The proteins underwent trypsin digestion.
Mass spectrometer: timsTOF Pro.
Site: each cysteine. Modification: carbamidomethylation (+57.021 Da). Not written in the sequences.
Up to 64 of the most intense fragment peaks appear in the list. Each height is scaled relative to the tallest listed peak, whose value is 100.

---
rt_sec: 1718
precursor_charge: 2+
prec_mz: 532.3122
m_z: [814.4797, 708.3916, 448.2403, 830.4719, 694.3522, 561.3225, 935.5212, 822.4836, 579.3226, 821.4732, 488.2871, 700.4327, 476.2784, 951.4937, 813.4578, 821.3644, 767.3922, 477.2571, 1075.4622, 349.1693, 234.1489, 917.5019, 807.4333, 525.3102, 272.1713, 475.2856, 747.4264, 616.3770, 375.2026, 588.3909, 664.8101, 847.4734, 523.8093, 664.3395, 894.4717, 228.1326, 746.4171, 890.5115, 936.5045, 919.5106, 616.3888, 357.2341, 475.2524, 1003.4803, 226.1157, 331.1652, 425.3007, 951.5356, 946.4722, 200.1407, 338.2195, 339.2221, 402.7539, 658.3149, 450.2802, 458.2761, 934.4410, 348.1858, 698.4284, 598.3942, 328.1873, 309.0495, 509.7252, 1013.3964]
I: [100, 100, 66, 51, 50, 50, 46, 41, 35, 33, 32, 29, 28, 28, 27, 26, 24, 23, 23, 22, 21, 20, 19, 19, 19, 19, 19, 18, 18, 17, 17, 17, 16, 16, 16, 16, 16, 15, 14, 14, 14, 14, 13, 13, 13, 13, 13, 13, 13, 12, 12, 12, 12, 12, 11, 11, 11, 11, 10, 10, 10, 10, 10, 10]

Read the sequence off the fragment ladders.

The precursor is at m/z 532.3122, its charge is 2+, and its neutral mass is 1062.610 Da.

From the C-terminus, the y series, with water plus one proton (19.018) as its origin:
y2 234.1489: +215.1311 = possibly K + S
y3 349.1693: +115.0204 = D
y4 448.2403: +99.0710 = V
y5 561.3225: +113.0822 = L/I
y6 708.3916: +147.0691 = F
y7 821.4732: +113.0816 = L/I
y8 935.5212: +114.0480 = N
Final y -> MH+: 128.10 = K

b series, reading in from the N-terminus, initial value a proton (1.007):
b? 616.3770: +615.3697 = residues left unassigned
b? 830.4719: +214.0949 = possibly D + V
b? 917.5019: +87.0300 = S
Remaining mass between the last b ion and MH+ - H2O: 128.10 = K

So the match is KNIFLVDSK, and its mass works out to 1062.607 Da. The masses do not tell L from I, so that choice is not read from the ladders.

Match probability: 99%
Peaks accounted for: 708.3916: y6, 448.2403: y4, 830.4719: b7, 561.3225: y5, 935.5212: y8, 821.4732: y7, 488.2871: internal NIFL, 813.4578: b7-NH3, 349.1693: y3, 234.1489: y2, 917.5019: b8, 616.3770: b5, 375.2026: internal NIF, 475.2524: internal FLVD, 226.1157: b2-NH3, 331.1652: y3-H2O, 338.2195: b3-H2O, 698.4284: b6-NH3, 328.1873: internal LVD